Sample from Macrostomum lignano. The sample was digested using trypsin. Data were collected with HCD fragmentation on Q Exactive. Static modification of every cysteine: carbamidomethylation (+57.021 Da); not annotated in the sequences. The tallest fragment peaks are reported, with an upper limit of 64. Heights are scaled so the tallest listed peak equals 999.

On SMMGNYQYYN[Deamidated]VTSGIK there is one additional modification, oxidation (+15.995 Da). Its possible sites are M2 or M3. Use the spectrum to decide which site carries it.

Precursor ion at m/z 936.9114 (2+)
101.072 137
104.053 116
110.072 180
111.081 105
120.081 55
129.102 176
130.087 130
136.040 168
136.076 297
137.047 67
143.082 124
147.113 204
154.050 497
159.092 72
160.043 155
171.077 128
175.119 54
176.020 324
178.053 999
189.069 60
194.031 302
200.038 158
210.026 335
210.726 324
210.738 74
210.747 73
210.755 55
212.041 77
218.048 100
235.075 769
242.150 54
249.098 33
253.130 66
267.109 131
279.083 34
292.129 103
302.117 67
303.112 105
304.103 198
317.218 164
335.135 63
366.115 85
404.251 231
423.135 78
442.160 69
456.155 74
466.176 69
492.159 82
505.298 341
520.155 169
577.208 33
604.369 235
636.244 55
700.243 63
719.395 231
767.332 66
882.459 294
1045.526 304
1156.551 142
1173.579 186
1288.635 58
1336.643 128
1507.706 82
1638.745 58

The residue carrying it is M2: SM[Oxidation]MGNYQYYN[Deamidated]VTSGIK. Take b2 at 235.075 and y14 at 1638.745: this evidence fits M2 and not M3.

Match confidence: 99%
Peak assignments:
235.08 → b2
505.30 → y5
1045.53 → y9
136.08 → imm Y
882.46 → y8
604.37 → y6
404.25 → y4
719.40 → y7
147.11 → y1
1173.58 → y10
129.10 → y1-H2O
520.16 → b5-NH3
317.22 → y3
1156.55 → y10-NH3
101.07 → imm Q
130.09 → y1-NH3
171.08 → b2-CH4SO
1336.64 → y11
104.05 → imm M
303.11 → internal MGN
292.13 → internal YQ
366.12 → b3
1507.71 → y13
423.14 → b4
442.16 → internal YYN[Deamidated]
466.18 → internal MGNY
302.12 → b3-CH4SO
700.24 → b6
335.14 → internal GNY
189.07 → internal MG
1638.75 → y14
636.24 → b6-CH4SO
279.08 → internal M[Oxidation]M